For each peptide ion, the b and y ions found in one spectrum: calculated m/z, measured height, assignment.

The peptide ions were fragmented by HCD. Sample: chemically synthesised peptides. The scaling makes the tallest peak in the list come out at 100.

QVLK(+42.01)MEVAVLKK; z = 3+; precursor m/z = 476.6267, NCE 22
147.113 6 y(1)
228.134 8 b(2)
244.184 3 y(4)++
256.166 1 b(4)++
275.208 4 y(2)
279.702 11 y(5)++
329.237 14 y(6)++
341.218 7 b(3)
386.207 7 b(6)++
388.292 11 y(3)
393.758 8 y(7)++
435.741 4 b(7)++
459.278 69 y(8)++
487.360 20 y(4)
511.324 7 b(4)
544.331 64 y(9)++
558.397 42 y(5)
600.873 100 y(10)++
641.384 2 b(11)++
642.364 4 b(5)
650.407 9 y(11)++
657.466 15 y(6)
771.407 9 b(6)
786.508 6 y(7)
870.475 2 b(7)
917.549 3 y(8)

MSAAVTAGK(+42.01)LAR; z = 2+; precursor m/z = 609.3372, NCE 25
175.119 4 y(1)
219.080 7 b(2)
246.156 5 y(2)
290.117 16 b(3)
359.240 5 y(3)
361.154 28 b(4)
379.730 2 y(7)++
429.264 2 y(8)++
460.222 16 b(5)
500.301 2 y(10)++
529.346 3 y(4)
561.270 4 b(6)
586.367 32 y(5)
632.307 3 b(7)
657.404 29 y(6)
758.452 100 y(7)
857.520 38 y(8)
928.557 19 y(9)
972.518 2 b(10)
999.595 13 y(10)
1086.627 7 y(11)

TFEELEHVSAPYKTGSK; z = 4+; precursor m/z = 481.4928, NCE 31
147.113 11 y(1)
234.145 6 y(2)
249.123 75 b(2)
260.658 4 y(5)++
291.166 13 y(3)
378.166 2 b(3)
390.716 100 y(7)++
392.214 68 y(4)
426.235 11 y(8)++
469.751 6 y(9)++
472.921 13 y(13)+++
507.209 2 b(4)
515.935 12 y(14)+++
519.285 13 y(10)++
520.309 39 y(5)
558.949 7 y(15)+++
587.814 47 y(11)++
607.972 7 y(16)+++
652.336 26 y(12)++
683.372 35 y(6)
708.878 25 y(13)++
766.375 5 b(13)++
773.399 43 y(14)++
780.425 85 y(7)
837.920 23 y(15)++
851.462 16 y(8)
938.494 51 y(9)
1037.563 20 y(10)
1174.621 2 y(11)

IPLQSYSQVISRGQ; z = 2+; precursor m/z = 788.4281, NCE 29
211.144 37 b(2)
324.228 11 b(3)
447.231 33 y(4)
452.287 16 b(4)
539.319 7 b(5)
560.315 19 y(5)
626.818 6 y(11)++
659.383 16 y(6)
686.883 8 b(12)++
702.382 4 b(6)
715.394 6 b(13)++
731.886 100 y(13)++
787.442 16 y(7)
874.474 38 y(8)
1016.541 13 b(9)
1037.537 32 y(9)
1124.569 59 y(10)
1252.628 39 y(11)
1365.712 27 y(12)